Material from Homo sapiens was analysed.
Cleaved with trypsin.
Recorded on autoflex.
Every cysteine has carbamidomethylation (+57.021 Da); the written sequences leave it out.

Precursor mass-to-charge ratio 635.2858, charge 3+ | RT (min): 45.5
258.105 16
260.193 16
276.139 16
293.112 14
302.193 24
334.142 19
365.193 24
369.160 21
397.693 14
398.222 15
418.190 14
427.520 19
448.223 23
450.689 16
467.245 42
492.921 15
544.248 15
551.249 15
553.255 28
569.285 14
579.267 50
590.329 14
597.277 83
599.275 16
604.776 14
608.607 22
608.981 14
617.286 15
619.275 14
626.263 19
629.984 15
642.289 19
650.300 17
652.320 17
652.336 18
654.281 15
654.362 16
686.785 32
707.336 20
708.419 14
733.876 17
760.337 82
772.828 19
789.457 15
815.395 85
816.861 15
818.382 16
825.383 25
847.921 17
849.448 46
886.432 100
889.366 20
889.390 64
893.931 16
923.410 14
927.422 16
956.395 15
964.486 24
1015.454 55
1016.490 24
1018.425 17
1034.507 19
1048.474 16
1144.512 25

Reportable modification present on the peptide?
No modification to report.

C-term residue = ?
Lysine, i.e. K.

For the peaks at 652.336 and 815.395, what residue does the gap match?
The gap is 163.059, which matches tyrosine (Y), residue mass 163.063.

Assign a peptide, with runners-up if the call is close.
1. HVQTMYEEAYNDYLK (99%)

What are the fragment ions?
260.193 y2; 293.112 int YE; 365.193 b3; 448.223 b4-H2O; 569.285 a5; 579.267 b5-H2O; 597.277 b5; 652.336 y5; 654.281 y10++; 760.337 b6; 815.395 y6; 886.432 y7; 889.390 b7; 1015.454 y8; 1018.425 b8; 1144.512 y9

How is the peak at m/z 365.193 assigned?
What appears at m/z 365.193 is b3, namely the first 3 residues (HVQ), charge 1+.